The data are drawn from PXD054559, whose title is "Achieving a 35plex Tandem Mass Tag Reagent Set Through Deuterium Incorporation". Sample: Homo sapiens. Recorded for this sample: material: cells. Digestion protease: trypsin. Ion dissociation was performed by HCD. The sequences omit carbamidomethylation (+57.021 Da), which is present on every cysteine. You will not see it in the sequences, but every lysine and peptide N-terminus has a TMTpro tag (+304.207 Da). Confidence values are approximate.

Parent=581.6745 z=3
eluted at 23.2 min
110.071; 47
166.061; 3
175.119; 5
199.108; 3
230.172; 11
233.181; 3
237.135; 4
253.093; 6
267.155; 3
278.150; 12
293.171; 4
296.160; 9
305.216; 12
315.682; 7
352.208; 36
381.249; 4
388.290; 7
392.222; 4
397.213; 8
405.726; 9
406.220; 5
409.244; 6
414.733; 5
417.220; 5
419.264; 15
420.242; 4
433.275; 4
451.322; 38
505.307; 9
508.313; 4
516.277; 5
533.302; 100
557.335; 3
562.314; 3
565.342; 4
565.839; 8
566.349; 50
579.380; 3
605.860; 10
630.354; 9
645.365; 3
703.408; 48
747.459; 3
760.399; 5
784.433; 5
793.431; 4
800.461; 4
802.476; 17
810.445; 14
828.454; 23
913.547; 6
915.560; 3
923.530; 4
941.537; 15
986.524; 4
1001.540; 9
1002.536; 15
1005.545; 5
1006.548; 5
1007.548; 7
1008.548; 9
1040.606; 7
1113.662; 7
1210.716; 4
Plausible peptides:
  NNPPTIVHDK, probability 0.99
Modified residues: only the fixed ones
Precursor error: +2.6 ppm
Intensity explained: 73%
Backbone bonds with an ion: 7 of 9
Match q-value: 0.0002
Source protein: Target of Myb1 membrane trafficking protein (TOM1, O60784)
Residues: 107-116
Organism: Homo sapiens
Annotated peaks: 533.302 b2, 566.349 y2, 703.408 y3, 110.071 H immonium, 451.322 y1, 352.208 y3²⁺, 828.454 b5, 802.476 y4, 941.537 b6, 810.445 b5-H2O, 278.150 internal-PPT-H2O, 305.216 tag ion, 605.860 y8²⁺, 505.307 a2, 296.160 internal-PPT, 630.354 b3, 1040.606 b7, 1113.662 y7, 253.093 internal-HD, 409.244 internal-PPTI, 913.547 a6, 516.277 b2-NH3, 237.135 internal-VH, 923.530 b6-H2O, 508.313 internal-PPTIV, 1210.716 y8, 800.461 a5, 557.335 y7²⁺, 199.108 internal-PT, 915.560 y5